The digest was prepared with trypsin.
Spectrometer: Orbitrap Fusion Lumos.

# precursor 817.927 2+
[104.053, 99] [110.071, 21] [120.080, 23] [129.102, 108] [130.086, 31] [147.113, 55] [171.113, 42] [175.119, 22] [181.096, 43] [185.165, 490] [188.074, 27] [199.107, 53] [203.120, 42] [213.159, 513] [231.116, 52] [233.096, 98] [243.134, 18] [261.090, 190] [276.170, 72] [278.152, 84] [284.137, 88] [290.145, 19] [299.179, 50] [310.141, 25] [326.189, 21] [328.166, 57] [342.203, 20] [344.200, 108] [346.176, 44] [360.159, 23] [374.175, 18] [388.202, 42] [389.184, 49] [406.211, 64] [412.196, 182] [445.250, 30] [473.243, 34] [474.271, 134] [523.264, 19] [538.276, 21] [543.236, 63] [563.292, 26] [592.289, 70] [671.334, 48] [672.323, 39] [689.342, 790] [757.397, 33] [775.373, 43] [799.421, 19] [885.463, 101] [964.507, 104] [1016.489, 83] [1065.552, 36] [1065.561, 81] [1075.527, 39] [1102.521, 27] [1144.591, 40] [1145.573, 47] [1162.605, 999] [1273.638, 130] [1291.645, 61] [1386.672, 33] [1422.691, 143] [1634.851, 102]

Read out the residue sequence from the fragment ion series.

The precursor sits at m/z 817.927 with charge 2+, so the neutral mass is 1633.839 Da.

Start at 19.018 (water plus a proton) and follow the y series from the C-terminus:
y1 147.113: +128.095 = K
y2 278.152: +131.039 = M
y3 406.211: +128.059 = Q
y4 592.289: +186.078 = W
y5 689.342: +97.053 = P
y7 964.507: +275.165 = possibly F + K (order not shown)
y8 1065.552: +101.045 = T
y9 1162.605: +97.053 = P
y10 1291.645: +129.040 = E
y11 1422.691: +131.046 = M
The whole peptide (MH+) lies 212.16 above the last y ion, matching possibly L/I + V (order not shown)

b series, read from the N-terminus, starting from a proton (1.007):
b2 213.159: +212.152 = possibly L/I + V (order not shown)
b3 344.200: +131.041 = M
b4 473.243: +129.043 = E

Partial sequence: [gap 212.152]MEPT[gap 275.165]PWQMK.

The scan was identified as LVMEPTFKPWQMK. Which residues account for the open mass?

LV accounts for the 212.152 gap (calc. 212.152).
FK accounts for the 275.165 gap (calc. 275.163).
Whole peptide: calculated 1633.836 Da, measured 1633.839.

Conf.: 0.99
Assignments:
104.053	imm. M
120.080	imm. F
129.102	y1-H2O
130.086	y1-NH3
147.113	y1
171.113	internal-PT-CO
181.096	internal-PT-H2O
185.165	a2
199.107	internal-PT
203.120	internal-VM-CO
213.159	b2
231.116	internal-VM
233.096	internal-ME-CO
261.090	internal-ME
276.170	internal-FK
278.152	y2
284.137	internal-PW
326.189	b3-H2O
328.166	internal-PTF-H2O
344.200	b3
346.176	internal-PTF
360.159	internal-VME
388.202	y3-H2O
389.184	y3-NH3
406.211	y3
412.196	internal-PWQ
445.250	a4
473.243	b4
474.271	internal-PTFK
543.236	internal-PWQM
592.289	y4
689.342	y5
757.397	internal-PTFKPW
964.507	y7
1065.552	y8
1144.591	y9-H2O
1145.573	y9-NH3
1162.605	y9
1273.638	y10-H2O
1291.645	y10
1422.691	y11